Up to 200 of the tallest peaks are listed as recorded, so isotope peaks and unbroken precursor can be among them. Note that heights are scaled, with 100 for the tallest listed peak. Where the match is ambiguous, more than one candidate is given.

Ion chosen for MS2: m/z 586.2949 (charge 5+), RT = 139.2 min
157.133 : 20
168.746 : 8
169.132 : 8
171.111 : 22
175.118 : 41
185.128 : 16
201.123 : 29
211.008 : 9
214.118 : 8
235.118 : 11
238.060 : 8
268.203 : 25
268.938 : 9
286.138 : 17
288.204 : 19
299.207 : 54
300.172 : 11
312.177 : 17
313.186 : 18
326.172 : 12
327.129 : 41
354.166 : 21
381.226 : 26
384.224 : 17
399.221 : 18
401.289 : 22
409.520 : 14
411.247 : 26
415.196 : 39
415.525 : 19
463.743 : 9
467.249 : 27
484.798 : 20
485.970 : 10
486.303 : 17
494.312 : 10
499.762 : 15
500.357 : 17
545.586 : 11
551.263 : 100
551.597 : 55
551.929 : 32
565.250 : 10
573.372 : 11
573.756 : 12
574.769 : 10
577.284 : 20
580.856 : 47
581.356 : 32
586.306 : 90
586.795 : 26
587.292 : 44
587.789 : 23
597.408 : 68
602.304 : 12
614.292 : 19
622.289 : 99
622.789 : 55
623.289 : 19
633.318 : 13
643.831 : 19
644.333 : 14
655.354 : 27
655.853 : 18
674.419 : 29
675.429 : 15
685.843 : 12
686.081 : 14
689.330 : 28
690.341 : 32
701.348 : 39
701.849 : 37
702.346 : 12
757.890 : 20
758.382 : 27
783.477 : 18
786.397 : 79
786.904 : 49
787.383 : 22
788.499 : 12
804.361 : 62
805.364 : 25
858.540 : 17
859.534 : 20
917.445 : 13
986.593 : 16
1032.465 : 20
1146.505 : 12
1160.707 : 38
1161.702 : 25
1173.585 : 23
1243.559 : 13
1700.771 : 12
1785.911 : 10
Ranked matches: no reliable match
Observed mass: 2926.438 Da

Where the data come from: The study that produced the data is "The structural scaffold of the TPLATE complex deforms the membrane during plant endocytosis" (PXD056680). The biological source of the sample is Arabidopsis thaliana. The peptides result from digestion with trypsin.